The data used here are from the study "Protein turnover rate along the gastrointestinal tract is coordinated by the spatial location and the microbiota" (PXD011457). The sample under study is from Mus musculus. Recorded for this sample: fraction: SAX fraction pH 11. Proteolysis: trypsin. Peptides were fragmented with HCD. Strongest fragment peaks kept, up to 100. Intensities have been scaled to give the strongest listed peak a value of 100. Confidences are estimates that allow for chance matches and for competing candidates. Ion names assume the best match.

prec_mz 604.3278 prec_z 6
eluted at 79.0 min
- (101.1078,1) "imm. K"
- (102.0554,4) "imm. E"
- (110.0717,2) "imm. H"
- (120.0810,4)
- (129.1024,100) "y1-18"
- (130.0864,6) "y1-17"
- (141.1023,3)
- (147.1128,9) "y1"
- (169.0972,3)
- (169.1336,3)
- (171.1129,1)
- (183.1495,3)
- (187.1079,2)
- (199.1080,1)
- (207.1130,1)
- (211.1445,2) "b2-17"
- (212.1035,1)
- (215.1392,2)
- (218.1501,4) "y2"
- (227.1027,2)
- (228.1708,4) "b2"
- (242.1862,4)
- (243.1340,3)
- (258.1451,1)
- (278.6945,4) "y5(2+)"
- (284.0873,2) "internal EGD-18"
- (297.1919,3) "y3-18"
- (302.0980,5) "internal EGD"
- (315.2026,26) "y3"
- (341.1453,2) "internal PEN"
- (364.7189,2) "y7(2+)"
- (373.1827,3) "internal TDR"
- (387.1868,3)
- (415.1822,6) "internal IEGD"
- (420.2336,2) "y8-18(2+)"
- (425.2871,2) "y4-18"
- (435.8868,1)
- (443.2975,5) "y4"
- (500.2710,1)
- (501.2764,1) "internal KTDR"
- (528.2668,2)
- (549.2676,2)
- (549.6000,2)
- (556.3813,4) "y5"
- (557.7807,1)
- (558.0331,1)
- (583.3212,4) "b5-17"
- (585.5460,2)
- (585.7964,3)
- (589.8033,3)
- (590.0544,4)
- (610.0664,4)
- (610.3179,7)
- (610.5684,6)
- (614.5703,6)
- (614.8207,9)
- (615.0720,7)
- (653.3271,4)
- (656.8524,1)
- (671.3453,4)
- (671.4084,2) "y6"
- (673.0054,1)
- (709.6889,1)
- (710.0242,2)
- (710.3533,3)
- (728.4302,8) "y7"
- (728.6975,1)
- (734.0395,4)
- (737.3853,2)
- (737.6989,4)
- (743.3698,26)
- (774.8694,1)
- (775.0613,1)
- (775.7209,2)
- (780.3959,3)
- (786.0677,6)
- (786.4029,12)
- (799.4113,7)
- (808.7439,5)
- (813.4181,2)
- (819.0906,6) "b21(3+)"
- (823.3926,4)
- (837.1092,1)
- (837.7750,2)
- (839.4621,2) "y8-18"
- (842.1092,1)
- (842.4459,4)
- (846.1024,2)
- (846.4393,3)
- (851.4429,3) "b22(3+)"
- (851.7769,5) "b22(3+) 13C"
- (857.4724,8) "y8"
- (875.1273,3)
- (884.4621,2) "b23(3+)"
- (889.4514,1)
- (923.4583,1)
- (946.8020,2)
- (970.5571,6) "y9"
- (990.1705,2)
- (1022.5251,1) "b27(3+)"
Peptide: VKTDRPLPENPYHSRARPEPNPVIEGDLKPAK
Posterior probability: 90%
Modifications: none
Calculated mass: 3619.9223 Da
Mass error: +0.2 ppm
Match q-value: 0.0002
Species: Mus musculus
Observed mass: 3619.923 Da
Order not shown by the fragments: V1-K2, T3-N21